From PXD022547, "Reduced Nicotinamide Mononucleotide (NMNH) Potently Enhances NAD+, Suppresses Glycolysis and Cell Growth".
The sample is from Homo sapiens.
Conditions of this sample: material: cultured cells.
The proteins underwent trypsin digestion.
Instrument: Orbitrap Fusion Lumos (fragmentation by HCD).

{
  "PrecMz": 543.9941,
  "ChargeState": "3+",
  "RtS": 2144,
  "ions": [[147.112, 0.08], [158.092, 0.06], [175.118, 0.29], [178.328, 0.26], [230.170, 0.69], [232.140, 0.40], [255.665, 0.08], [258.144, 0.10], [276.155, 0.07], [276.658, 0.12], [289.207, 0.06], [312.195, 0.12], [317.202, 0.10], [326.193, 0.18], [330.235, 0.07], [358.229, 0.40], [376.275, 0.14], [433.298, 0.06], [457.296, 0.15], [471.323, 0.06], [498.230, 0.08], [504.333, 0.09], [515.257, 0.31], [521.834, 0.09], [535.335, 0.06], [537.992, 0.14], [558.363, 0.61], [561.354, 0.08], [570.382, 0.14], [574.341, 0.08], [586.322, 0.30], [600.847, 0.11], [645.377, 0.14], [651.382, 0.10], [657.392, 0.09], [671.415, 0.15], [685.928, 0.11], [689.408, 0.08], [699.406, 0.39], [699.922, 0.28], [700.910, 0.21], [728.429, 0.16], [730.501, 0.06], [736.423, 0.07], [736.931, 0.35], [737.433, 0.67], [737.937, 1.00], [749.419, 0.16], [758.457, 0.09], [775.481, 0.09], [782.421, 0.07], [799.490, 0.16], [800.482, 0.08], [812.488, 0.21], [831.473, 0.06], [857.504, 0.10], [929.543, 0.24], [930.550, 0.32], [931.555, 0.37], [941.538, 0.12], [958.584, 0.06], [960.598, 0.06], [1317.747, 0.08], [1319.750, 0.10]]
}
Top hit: [TMT6plex]-SLGSALK[TMT6plex]PGEGR, probability 0.99
Modified residues: a TMT 6/10/11-plex tag on the N-terminus and a TMT 6/10/11-plex tag on K7
Theoretical neutral mass: 1628.9615 Da
Mass error: -0.7 ppm
Intensity explained: 32%
Bonds covered: 8 of 11
Order taken from the database: G3-S4, P8-E10
Fragment assignments:
158.092	y1-NH3
175.118	y1
230.170	tag ion
232.140	y2
258.144	internal LGS
289.207	a1
317.202	b1
498.230	y5-NH3
515.257	y5
537.992	precursor-H2O(3+)
558.363	b7(2+)
574.341	b4
600.847	y10(2+)
645.377	b5
657.392	y11(2+)
699.922	b10(2+)
728.429	b11(2+)
758.457	b6